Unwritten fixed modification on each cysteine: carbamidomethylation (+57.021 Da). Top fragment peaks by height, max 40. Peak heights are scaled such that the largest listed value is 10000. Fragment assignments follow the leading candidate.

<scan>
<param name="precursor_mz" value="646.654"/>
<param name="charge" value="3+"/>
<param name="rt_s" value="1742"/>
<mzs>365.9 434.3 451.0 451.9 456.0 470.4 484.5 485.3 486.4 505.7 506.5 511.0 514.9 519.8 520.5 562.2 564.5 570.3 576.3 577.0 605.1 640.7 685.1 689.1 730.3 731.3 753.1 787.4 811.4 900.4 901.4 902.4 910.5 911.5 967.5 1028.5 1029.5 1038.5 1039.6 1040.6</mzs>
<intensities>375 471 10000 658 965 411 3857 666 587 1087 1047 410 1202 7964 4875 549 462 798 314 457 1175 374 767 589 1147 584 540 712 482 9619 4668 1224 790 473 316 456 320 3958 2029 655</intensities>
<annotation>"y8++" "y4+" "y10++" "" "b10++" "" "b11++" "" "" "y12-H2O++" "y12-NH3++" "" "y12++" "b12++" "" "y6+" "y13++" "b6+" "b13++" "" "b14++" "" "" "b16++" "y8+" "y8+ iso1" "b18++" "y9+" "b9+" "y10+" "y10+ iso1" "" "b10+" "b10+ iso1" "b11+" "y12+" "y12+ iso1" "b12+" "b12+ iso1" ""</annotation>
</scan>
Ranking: {"DGARGIP(ox)GAVGAP(ox)GPAGASGDR": "low"}
Observed mass: 1936.940 Da

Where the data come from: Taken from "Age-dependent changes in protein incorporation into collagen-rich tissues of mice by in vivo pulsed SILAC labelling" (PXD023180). The sample was sourced from Mus musculus. Sample details: treatment: pulsed SILAC heavy lysine diet. The enzyme used for digestion was trypsin. Fragmentation: CID. Fragment m/z values are accurate only to about 0.5.